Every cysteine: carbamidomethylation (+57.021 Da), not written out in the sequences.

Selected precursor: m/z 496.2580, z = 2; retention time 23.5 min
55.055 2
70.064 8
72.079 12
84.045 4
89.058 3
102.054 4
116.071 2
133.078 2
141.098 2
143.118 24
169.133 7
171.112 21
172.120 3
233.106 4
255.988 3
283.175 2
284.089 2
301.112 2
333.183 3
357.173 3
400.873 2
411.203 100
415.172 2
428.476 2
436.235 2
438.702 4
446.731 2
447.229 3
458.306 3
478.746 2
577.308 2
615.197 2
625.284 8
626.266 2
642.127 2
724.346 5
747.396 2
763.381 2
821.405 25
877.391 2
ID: VAPVYEGEK
Confidence: near certain
Formula: C45H70N10O15
Error: -0.8 ppm
Explained intensity: 75%
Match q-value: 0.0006
Peak identities: 411.203 (y7++); 821.405 (y7); 143.118 (a2); 171.112 (b2); 72.079 (immonium V); 70.064 (immonium P); 625.284 (y5); 724.346 (y6); 102.054 (immonium E); 84.045 (immonium E-H2O); 333.183 (y3); 446.731 (y8++)

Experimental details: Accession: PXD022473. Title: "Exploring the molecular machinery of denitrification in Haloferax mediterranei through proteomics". Biological source: Haloferax mediterranei ATCC 33500. The sample: strain: R-4 (ATCC 33500); material: membrane fraction (detergent micelles); genotype: wild type; treatment: anaerobic with 50 mM nitrate (denitrifying); time: 6 days anaerobic incubation; medium: 20% salt water with 0.5% yeast extract; extract: Triton X-100 solubilised membrane proteins; method: reversed-phase peptide LC, positive ESI QTOF, Auto MS/MS. The digestion used trypsin. Fragmentation used: CID.